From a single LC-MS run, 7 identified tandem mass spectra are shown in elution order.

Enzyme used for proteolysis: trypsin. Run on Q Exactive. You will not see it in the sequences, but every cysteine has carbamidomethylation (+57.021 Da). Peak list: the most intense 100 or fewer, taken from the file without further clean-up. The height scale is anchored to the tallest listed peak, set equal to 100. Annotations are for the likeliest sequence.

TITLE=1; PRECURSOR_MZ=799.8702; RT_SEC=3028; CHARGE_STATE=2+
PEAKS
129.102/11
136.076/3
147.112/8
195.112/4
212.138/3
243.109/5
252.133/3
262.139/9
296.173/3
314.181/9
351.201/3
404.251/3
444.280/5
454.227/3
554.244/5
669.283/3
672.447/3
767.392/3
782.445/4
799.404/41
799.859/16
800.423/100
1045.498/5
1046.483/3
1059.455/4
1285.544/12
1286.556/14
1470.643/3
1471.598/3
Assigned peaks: 147.11 (y1); 262.14 (y2); 554.24 (y4); 669.28 (y5); 1059.46 (y9); 1285.54 (y11); 1470.64 (y13); 314.18 (b3); 767.39 (b8); 1045.50 (b10); 129.10 (y1-H2O); 296.17 (b3-H2O); 454.23 (int. PEGAV); 136.08 (Imm-Y); 1286.56 (y11 13C)
Candidates, best first:
1. KGQPEGAVYDYEDK (99%)

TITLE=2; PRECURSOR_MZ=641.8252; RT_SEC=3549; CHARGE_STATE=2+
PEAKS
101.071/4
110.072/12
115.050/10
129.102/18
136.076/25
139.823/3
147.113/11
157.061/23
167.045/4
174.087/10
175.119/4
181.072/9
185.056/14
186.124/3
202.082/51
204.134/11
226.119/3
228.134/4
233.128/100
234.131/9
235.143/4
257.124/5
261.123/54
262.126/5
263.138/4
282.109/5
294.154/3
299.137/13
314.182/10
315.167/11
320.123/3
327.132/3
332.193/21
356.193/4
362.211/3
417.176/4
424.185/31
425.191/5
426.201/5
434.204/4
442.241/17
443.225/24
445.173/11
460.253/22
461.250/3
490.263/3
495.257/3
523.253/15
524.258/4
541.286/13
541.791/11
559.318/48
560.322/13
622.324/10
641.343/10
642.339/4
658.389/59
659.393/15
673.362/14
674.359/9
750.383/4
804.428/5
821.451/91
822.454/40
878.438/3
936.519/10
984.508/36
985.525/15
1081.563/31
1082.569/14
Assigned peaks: 147.11 (y1); 204.13 (y2); 332.19 (y3); 460.25 (y4); 559.32 (y5); 658.39 (y6); 821.45 (y7); 984.51 (y8); 1081.56 (y9); 541.29 (y9^2+); 202.08 (b2); 299.14 (b3); 129.10 (y1-H2O); 186.12 (y2-H2O); 314.18 (y3-H2O); 315.17 (y3-NH3); 442.24 (y4-H2O); 443.23 (y4-NH3); 804.43 (y7-NH3); 185.06 (b2-NH3); 282.11 (b3-NH3); 445.17 (b4-NH3); 174.09 (a2); 228.13 (int. VQ); 233.13 (int. PY-CO); 235.14 (int. YV-CO); 257.12 (int. QQ); 261.12 (int. PY); 263.14 (int. YV); 327.13 (int. YY); 356.19 (int. VQQ); 424.19 (int. PYY); 426.20 (int. YYV); 490.26 (int. YVVQ); 523.25 (int. PYYV); 622.32 (int. PYYVV); 750.38 (int. PYYVVQ); 101.07 (Imm-Q); 136.08 (Imm-Y); 234.13 (int. PY-CO 13C); 262.13 (int. PY 13C); 425.19 (int. PYY 13C); 524.26 (int. PYYV 13C); 541.79 (y9^2+ 13C); 560.32 (y5 13C); 659.39 (y6 13C); 822.45 (y7 13C); 1082.57 (y9 13C)
Candidates, best first:
1. SNPYYVVQQGK (99%)

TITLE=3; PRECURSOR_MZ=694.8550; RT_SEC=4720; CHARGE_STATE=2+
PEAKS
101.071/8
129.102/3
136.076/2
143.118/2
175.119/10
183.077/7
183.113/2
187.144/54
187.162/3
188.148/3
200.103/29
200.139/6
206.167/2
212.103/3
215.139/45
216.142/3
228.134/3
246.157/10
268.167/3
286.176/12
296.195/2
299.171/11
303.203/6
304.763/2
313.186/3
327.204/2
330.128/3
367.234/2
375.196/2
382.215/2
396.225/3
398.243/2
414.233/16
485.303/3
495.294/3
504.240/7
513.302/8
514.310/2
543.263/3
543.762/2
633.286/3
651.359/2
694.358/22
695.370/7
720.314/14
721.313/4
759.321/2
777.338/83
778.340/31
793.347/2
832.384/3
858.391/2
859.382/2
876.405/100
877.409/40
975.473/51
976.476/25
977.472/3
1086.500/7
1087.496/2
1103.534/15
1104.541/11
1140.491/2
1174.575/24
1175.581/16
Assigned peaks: 175.12 (y1); 246.16 (y2); 375.20 (y3); 504.24 (y4); 633.29 (y5); 720.31 (y6); 777.34 (y7); 876.41 (y8); 975.47 (y9); 1103.53 (y10); 1174.58 (y11); 215.14 (b2); 286.18 (b3); 414.23 (b4); 513.30 (b5); 759.32 (y7-H2O); 858.39 (y8-H2O); 859.38 (y8-NH3); 1086.50 (y10-NH3); 543.26 (y10-H2O^2+); 268.17 (b3-H2O); 396.23 (b4-H2O); 495.29 (b5-H2O); 187.14 (a2); 200.10 (int. AQ); 200.14 (int. QV-CO); 228.13 (int. QV); 299.17 (int. AQV); 313.19 (int. LAQ); 327.20 (int. QVV); 330.13 (int. EEA); 101.07 (Imm-Q); 188.15 (a2 13C); 216.14 (b2 13C); 514.31 (b5 13C); 543.76 (y10-H2O^2+ 13C); 721.31 (y6 13C); 778.34 (y7 13C); 877.41 (y8 13C); 976.48 (y9 13C); 977.47 (y9 13C2); 1087.50 (y10-NH3 13C); 1104.54 (y10 13C); 1175.58 (y11 13C)
Candidates, best first:
1. TLAQVVGSEEEAR (99%)

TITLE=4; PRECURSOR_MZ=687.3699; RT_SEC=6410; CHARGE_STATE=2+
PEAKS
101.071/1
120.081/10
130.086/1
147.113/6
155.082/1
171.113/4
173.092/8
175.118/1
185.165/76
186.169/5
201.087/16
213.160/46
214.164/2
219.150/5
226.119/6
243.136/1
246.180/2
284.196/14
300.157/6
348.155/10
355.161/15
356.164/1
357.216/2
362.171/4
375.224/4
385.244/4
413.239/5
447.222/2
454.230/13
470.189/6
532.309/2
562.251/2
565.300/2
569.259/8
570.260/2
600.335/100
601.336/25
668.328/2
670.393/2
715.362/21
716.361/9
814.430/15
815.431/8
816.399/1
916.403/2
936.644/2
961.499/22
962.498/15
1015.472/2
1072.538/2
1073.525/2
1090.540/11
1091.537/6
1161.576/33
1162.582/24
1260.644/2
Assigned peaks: 147.11 (y1); 246.18 (y2); 375.22 (y3); 600.34 (y5); 715.36 (y6); 814.43 (y7); 961.50 (y8); 1090.54 (y9); 1161.58 (y10); 1260.64 (y11); 213.16 (b2); 284.20 (b3); 413.24 (b4); 130.09 (y1-NH3); 357.22 (y3-H2O); 1072.54 (y9-H2O); 185.17 (a2); 385.24 (a4); 171.11 (int. VA); 173.09 (int. AE-CO); 201.09 (int. AE); 226.12 (int. PQ); 300.16 (int. VAE); 348.16 (int. AEF); 355.16 (int. PQE); 362.17 (int. FVD); 447.22 (int. VAEF); 454.23 (int. PQEV); 470.19 (int. DPQE); 101.07 (Imm-Q); 120.08 (Imm-F); 186.17 (a2 13C); 214.16 (b2 13C); 356.16 (int. PQE 13C); 601.34 (y5 13C); 716.36 (y6 13C); 815.43 (y7 13C); 962.50 (y8 13C); 1091.54 (y9 13C); 1162.58 (y10 13C)
Candidates, best first:
1. LVAEFVDPQEVK (99%)

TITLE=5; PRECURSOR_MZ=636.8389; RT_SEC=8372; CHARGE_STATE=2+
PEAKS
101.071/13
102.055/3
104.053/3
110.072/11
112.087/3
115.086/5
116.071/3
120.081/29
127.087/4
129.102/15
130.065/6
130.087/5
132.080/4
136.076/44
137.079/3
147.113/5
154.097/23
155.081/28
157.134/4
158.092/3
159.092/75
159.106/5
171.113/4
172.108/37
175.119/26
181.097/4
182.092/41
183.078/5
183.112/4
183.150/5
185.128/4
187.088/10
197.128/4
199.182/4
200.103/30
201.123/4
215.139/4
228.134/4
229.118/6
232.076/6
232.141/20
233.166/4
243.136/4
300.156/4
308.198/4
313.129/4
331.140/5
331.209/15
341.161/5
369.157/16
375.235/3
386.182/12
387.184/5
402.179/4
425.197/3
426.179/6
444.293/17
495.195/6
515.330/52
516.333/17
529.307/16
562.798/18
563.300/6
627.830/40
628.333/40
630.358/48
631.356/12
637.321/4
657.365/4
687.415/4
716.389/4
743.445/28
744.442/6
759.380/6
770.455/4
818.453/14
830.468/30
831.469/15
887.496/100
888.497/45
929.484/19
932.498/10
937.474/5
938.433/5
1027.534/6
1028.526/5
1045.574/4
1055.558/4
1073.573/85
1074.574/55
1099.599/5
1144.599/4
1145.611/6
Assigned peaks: 175.12 (y1); 232.14 (y2); 331.21 (y3); 444.29 (y4); 515.33 (y5); 630.36 (y6); 743.45 (y7); 830.47 (y8); 887.50 (y9); 1073.57 (y10); 200.10 (b2); 386.18 (b3); 158.09 (y1-NH3); 1055.56 (y10-H2O); 182.09 (b2-H2O); 183.08 (b2-NH3); 369.16 (b3-NH3); 425.20 (b4-H2O); 426.18 (b4-NH3); 101.07 (a1); 172.11 (a2); 627.83 (prec-H2O^2+); 157.13 (int. AL-CO); 183.11 (int. SL-H2O); 185.13 (int. AL); 201.12 (int. SL); 229.12 (int. LD); 300.16 (int. LDA); 313.13 (int. WGS-H2O); 331.14 (int. WGS); 387.18 (int. SLDA); 402.18 (int. AWGS); 112.09 (Imm-R-NH3); 159.09 (Imm-W); 516.33 (y5 13C); 628.33 (prec-H2O^2+ 13C); 631.36 (y6 13C); 744.44 (y7 13C); 831.47 (y8 13C); 888.50 (y9 13C); 1074.57 (y10 13C)
Candidates, best first:
1. QAWGSLDALVGR (99%)

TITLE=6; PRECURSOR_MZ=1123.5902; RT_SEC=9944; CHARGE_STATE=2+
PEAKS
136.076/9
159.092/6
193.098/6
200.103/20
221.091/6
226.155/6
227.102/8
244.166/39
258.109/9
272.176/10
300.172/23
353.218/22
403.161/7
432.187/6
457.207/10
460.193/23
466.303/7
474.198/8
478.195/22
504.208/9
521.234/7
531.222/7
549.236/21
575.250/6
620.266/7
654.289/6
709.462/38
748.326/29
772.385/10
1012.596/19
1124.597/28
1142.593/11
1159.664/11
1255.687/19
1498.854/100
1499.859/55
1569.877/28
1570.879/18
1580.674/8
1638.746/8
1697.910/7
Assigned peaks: 244.17 (y2); 709.46 (y7); 1012.60 (y10); 1159.66 (y11); 1498.85 (y14); 1569.88 (y15); 221.09 (b2); 478.20 (b5); 549.24 (b6); 748.33 (b8); 226.16 (y2-H2O); 531.22 (b6-H2O); 193.10 (a2); 521.23 (a6); 200.10 (int. AQ); 227.10 (int. PE); 258.11 (int. ADA); 353.22 (int. PALA); 466.30 (int. PALAI); 136.08 (Imm-Y); 1499.86 (y14 13C); 1570.88 (y15 13C)
Candidates, best first:
1. GYADAAQAPELFTTTPALAIPK (90%)

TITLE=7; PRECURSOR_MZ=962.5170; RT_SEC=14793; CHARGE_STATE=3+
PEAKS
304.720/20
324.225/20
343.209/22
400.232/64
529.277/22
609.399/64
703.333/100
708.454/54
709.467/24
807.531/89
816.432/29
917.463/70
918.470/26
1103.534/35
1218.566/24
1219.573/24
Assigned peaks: 343.21 (y3); 400.23 (y4); 529.28 (y5); 703.33 (y7); 816.43 (y8); 917.46 (y9); 1103.53 (y10); 1218.57 (y11); 609.40 (b6); 708.45 (b7); 807.53 (b8); 324.23 (int. PIL); 918.47 (y9 13C); 1219.57 (y11 13C)
Candidates, best first:
1. VPILSVVVPVLTTDSFDWTISSEGPAR (90%)